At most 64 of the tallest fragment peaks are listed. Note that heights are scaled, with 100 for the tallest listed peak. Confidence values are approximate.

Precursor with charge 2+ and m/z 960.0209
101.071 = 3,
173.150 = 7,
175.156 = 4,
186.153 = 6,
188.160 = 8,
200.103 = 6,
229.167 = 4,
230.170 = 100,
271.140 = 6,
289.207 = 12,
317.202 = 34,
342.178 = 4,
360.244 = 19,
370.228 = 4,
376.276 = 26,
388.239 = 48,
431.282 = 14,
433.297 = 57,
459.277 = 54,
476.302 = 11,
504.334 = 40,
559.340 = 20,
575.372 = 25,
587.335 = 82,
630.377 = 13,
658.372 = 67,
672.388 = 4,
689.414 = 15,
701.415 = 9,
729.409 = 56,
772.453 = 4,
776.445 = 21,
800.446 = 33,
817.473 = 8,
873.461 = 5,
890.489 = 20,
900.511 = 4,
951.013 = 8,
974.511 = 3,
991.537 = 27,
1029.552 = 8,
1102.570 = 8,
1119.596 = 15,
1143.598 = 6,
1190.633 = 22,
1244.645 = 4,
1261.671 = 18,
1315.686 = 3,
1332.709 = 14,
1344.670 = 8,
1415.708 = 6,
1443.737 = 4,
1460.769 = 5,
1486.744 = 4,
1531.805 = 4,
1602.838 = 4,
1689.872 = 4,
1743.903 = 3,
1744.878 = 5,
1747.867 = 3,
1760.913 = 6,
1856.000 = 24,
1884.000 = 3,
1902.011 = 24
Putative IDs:
  [+229.1629]-SAAQAAAQTNSNAAGK[+229.1629]: 0.99
Theoretical neutral mass: 1918.0274 Da
Intensity explained: 89%
Bonds covered: 15 of 15
Source protein: SERPINE1 mRNA-binding protein 1 (SERBP1, Q8NC51)
Protein positions: 53-68
Protein's organism: Homo sapiens
Residues the ladder does not order: none
Fragment assignments:
imm(Q): 101.07
internal-AQ: 200.10
whole tag: 230.17
internal-AAQ: 271.14
a1: 289.21
b1: 317.20
internal-AAQA: 342.18
a2: 360.24
b2-H2O: 370.23
y1: 376.28
b2: 388.24
a3: 431.28
y2: 433.30
b3: 459.28
y3: 504.33
a4: 559.34
y4: 575.37
b4: 587.34
a5: 630.38
b5: 658.37
y5-NH3: 672.39
y5: 689.41
a6: 701.42
b6: 729.41
a7: 772.45
y6: 776.45
b7: 800.45
y7-NH3: 873.46
y7: 890.49
prec-H2O(2+): 951.01
y8-NH3: 974.51
y8: 991.54
b9: 1029.55
y9-NH3: 1102.57
y9: 1119.60
b10: 1143.60
y10: 1190.63
y11-NH3: 1244.65
y11: 1261.67
y12-NH3: 1315.69
y12: 1332.71
b12: 1344.67
b13: 1415.71
y13-NH3: 1443.74
y13: 1460.77
b14: 1486.74
y14: 1531.81
y15: 1602.84

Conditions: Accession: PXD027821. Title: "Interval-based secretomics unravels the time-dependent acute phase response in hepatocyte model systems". Material from Homo sapiens was analysed. Sample conditions: material: secretome (cell culture supernatant). Cleavage enzyme: trypsin. Recorded on Q Exactive.